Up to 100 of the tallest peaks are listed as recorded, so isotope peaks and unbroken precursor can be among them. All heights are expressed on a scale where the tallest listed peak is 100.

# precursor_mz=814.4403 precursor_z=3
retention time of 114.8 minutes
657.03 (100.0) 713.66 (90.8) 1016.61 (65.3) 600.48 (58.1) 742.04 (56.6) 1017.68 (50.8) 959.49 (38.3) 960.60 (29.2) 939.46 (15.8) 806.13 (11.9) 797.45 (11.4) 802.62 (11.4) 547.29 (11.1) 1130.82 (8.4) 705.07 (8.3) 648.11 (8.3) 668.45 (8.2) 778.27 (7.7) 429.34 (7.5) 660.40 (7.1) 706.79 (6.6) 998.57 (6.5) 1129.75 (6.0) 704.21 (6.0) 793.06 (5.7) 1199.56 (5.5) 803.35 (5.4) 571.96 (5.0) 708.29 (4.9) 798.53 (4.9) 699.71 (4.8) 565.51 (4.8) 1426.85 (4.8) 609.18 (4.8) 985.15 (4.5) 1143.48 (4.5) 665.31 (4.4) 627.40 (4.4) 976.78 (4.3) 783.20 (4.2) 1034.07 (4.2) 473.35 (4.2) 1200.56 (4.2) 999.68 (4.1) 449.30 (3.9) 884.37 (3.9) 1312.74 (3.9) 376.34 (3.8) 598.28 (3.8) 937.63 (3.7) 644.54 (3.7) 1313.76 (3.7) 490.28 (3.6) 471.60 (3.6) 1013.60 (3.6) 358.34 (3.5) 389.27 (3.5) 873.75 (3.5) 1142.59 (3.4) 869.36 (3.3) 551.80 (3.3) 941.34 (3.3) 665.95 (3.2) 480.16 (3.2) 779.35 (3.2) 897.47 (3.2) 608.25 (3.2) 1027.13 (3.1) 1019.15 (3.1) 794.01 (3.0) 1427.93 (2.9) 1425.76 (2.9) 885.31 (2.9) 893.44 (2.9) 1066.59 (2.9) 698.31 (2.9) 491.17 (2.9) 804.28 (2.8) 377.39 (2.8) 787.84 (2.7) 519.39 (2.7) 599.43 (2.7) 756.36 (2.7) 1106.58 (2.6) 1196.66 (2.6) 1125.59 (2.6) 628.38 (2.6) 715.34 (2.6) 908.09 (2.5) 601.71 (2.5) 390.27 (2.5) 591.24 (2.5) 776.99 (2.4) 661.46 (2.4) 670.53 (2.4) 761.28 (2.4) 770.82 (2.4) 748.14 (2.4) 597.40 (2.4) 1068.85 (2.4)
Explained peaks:
y3 389.27
y4 490.28
y5 547.29
y6 660.40
y9 959.49
y10 1016.61
y11 1129.75
b1 358.34
b2 429.34
b4 597.40
b5 668.45
b8 1013.60
b9 1142.59
b10 1199.56
b10 2+ 600.48
b11 1312.74
b11 2+ 657.03
b12 1425.76
b12 2+ 713.66
b13 2+ 742.04
y4-NH3 473.35
b11-H2O 2+ 648.11
b17-H2O 2+ or b17-NH3 2+ 939.46
y6 M+1 661.46
y9 M+1 960.60
y10 M+1 1017.68
b10 M+1 1200.56
b11 M+1 1313.76
Candidate peptides: {"(+229.16)-QAPAASEEEGLIGPTTLGTTLR": "firm"}
Modified residues: a TMT 6/10/11-plex tag on the N-terminus
Calculated monoisotopic mass: 2440.3012 Da
Intensity explained: 67%
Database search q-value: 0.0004
Protein match: RNA helicase (PAPYR_2425, A0ABQ8UQD0)

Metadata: Source organism: Paratrimastix pyriformis. Sample conditions: material: cells; tmt channels: differential centrifugation subcellular fractions (LOPIT). The protein sample was treated with trypsin for digestion. Instrument: Orbitrap Fusion, CID. Fragment masses are of low resolution, good to about 0.5 m/z.